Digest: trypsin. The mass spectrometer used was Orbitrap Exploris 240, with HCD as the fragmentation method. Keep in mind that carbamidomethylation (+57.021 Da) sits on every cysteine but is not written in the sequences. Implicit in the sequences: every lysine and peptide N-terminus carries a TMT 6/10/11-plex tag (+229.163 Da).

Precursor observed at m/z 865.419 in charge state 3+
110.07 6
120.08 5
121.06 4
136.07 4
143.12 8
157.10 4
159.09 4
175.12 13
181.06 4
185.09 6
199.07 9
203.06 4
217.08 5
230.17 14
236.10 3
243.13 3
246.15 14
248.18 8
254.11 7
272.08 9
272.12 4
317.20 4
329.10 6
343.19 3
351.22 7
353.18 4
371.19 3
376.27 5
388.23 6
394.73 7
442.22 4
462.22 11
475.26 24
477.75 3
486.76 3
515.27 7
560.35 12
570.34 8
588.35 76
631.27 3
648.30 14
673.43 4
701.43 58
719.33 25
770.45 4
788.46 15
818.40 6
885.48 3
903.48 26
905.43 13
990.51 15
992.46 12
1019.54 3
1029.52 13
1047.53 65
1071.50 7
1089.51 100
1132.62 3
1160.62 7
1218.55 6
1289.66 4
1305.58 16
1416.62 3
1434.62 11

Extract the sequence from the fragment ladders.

Precursor m/z 865.419, charge 3+, neutral mass 2593.235 Da.

The y series is read from the C-terminus and starts from water plus a proton (19.018):
y1 175.12: +156.10 = R
y2 246.15: +71.03 = A
y4 462.22: +216.07 = a gap that may be D + T, or E + S (this step gives no order)
y5 648.30: +186.08 = W
y6 719.33: +71.03 = A
y7 818.40: +99.07 = V
y8 905.43: +87.03 = S
y9 992.46: +87.03 = S
y10 1089.51: +97.05 = P
y11 1218.55: +129.04 = E
y12 1305.58: +87.03 = S
y13 1434.62: +129.04 = E
From the final y ion to the full peptide (MH+): 1159.62 = a stretch that the mass alone does not identify

Reading from the N-terminal end, the b series starts at a proton (1.007):
b1 317.20: +316.19 = S with the terminal +229.16
b2 388.23: +71.03 = A
b3 475.26: +87.03 = S
b4 588.35: +113.09 = L/I
b5 701.43: +113.08 = L/I
b6 788.46: +87.03 = S
b7 903.48: +115.02 = D
b8 990.51: +87.03 = S
b9 1047.53: +57.02 = G
b10 1160.62: +113.09 = L/I
b11 1289.66: +129.04 = E

From these steps alone: SASLLSDSGLESEPSSVAW<216.07>AR. L is written for L/I.

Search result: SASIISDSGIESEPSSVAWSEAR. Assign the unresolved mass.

SE accounts for the 216.07 gap (calc. 216.075).
The whole peptide comes to 2593.271 Da, against 2593.235 measured.

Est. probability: 0.99
Peak annotations: 175.12: y1, 246.15: y2, 462.22: y4, 648.30: y5, 719.33: y6, 818.40: y7, 905.43: y8, 992.46: y9, 1089.51: y10, 1218.55: y11, 1305.58: y12, 1434.62: y13, 317.20: b1, 388.23: b2, 475.26: b3, 588.35: b4, 701.43: b5, 788.46: b6, 903.48: b7, 990.51: b8, 1047.53: b9, 1160.62: b10, 1289.66: b11, 631.27: y5-NH3, 1071.50: y10-H2O, 1416.62: y13-H2O, 570.34: b4-H2O, 770.45: b6-H2O, 885.48: b7-H2O, 1029.52: b9-H2O, 560.35: a4, 673.43: a5, 1019.54: a9, 1132.62: a10, 157.10: int PS-CO, 185.09: int PS, 199.07: int ES-H2O, 203.06: int SD, 217.08: int ES, 243.13: int IE, 254.11: int PSS-H2O, 272.12: int PSS, 371.19: int PSSV, 442.22: int PSSVA, 159.09: immonium W, 230.17: tag ion